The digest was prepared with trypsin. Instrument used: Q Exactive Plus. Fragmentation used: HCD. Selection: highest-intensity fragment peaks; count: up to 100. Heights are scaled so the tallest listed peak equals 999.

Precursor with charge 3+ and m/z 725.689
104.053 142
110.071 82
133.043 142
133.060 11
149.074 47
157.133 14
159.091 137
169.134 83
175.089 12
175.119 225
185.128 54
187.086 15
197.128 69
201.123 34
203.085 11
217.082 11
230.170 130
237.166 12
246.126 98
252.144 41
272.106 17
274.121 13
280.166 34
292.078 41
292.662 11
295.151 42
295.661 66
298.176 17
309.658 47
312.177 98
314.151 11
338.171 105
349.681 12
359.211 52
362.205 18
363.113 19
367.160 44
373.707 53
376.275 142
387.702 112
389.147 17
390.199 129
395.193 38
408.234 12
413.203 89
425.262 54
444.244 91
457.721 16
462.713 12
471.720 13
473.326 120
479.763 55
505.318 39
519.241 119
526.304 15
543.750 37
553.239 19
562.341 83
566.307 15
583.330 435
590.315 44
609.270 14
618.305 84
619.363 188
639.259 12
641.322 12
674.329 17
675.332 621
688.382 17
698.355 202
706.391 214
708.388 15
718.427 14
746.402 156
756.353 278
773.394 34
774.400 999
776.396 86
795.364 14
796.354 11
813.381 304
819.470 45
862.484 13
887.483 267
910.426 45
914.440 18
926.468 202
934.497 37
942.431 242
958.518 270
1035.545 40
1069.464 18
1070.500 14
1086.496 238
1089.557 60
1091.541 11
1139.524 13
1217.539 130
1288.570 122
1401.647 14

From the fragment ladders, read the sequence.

The neutral mass calculated from the precursor m/z 725.689 and charge 3+ is 2174.045 Da.

Here is the y series, read from the C-terminus and starting from water plus a proton (19.018):
y1 175.119: +156.101 = R
y2 312.177: +137.058 = H
y3 425.262: +113.085 = L/I
y4 526.304: +101.042 = T
y5 583.330: +57.026 = G
y6 698.355: +115.025 = D
y7 813.381: +115.026 = D
y8 926.468: +113.087 = L/I
y9 1086.496: +160.028 = C(+57.02)
y10 1217.539: +131.043 = M
y11 1288.570: +71.031 = A
y12 1401.647: +113.077 = L/I
Difference between MH+ and the last y ion: 773.41 = unidentified residues

b series (read from the N-terminus; start 1.007, a proton):
b1 359.211: +358.204 = E with the terminal +229.16
b2 519.241: +160.030 = C(+57.02)
b3 618.305: +99.064 = V
b4 675.332: +57.027 = G
b5 774.400: +99.068 = V
b6 887.483: +113.083 = L/I
b7 958.518: +71.035 = A
b8 1089.557: +131.039 = M

The peptide matched here is (tmt)-EC(cam)VGVIAMC(cam)LDDGTIHR; its mass is calculated as 2174.049 Da. The steps do not tell L from I, so the letters chosen there are not shown by the ladders.

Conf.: 0.99
Peak identities:
104.053,immonium M
110.071,immonium H
133.043,immonium C(cam)
157.133,int. IA-CO
175.089,int. AM-CO
175.119,y1+
185.128,int. IA
203.085,int. AM
230.170,intact tag
246.126,int. C(cam)L-CO
274.121,int. C(cam)L
292.078,int. MC(cam)
295.151,y2-NH3+
312.177,y2+
349.681,y6++
359.211,b1+
363.113,int. AMC(cam)
389.147,int. C(cam)LD
408.234,y3-NH3+
425.262,y3+
519.241,b2+
526.304,y4+
543.750,y9++
566.307,y5-NH3+
583.330,y5+
590.315,a3+
609.270,y10++
618.305,b3+
675.332,b4+
698.355,y6+
746.402,a5+
774.400,b5+
795.364,y7-H2O+
796.354,y7-NH3+
813.381,y7+
887.483,b6+
926.468,y8+
958.518,b7+
1069.464,y9-NH3+
1086.496,y9+
1089.557,b8+
1217.539,y10+
1288.570,y11+
1401.647,y12+
Probable co-eluting peptide: (tmt)-C(cam)PPGDWPVTDLSGGEK(tmt) (3+), giving y1+ 376.275, y2+ 505.318, y3+ 562.341, y4+ 619.363, b4+ 641.322, y5+ 706.391, b5+ 756.353, y6+ 819.470, y7+ 934.497, b6+ 942.431, y8+ 1035.545